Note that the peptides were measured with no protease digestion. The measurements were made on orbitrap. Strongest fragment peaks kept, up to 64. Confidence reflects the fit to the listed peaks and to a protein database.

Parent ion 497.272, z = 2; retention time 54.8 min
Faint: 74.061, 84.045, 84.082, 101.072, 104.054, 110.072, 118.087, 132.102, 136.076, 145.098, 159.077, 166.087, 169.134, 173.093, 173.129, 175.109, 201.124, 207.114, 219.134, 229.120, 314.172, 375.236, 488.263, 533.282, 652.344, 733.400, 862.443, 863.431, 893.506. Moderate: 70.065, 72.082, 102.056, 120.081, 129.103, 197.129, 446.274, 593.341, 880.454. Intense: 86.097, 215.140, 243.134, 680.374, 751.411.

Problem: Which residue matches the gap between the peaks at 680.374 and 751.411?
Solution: The spacing comes out at 71.037. That corresponds to alanine (A), residue mass 71.037.

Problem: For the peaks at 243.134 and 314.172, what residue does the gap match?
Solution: Gap 71.038: alanine (A), residue mass 71.037.

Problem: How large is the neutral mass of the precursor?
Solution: Computed: 992.529 Da. Method: (m/z − 1.00728) × 2.

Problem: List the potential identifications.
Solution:
* LEASFARTV [very strong, 99%]

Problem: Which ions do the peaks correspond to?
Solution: 72.08 = imm(V), 74.06 = imm(T), 84.05 = imm(E-H2O), 86.10 = imm(L/I), 102.06 = imm(E), 118.09 = y1, 120.08 = imm(F), 159.08 = int AS, 201.12 = y2-H2O, 215.14 = a2, 219.13 = y2, 243.13 = b2, 314.17 = b3, 375.24 = y3, 446.27 = y4, 488.26 = precursor-H2O(2+), 593.34 = y5, 680.37 = y6, 733.40 = y7-H2O, 751.41 = y7, 862.44 = y8-H2O, 863.43 = y8-NH3, 880.45 = y8

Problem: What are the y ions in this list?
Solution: y1, y2, y3, y4, y5, y6, y7 and y8.

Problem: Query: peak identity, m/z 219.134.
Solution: m/z 219.134: y2, the last 2 residues (TV), charge 1+.

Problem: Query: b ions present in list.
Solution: b2 and b3.

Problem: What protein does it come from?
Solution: Rho family-interacting cell polarization regulator 2 (RIPOR2, Q9Y4F9), residues 838 to 846.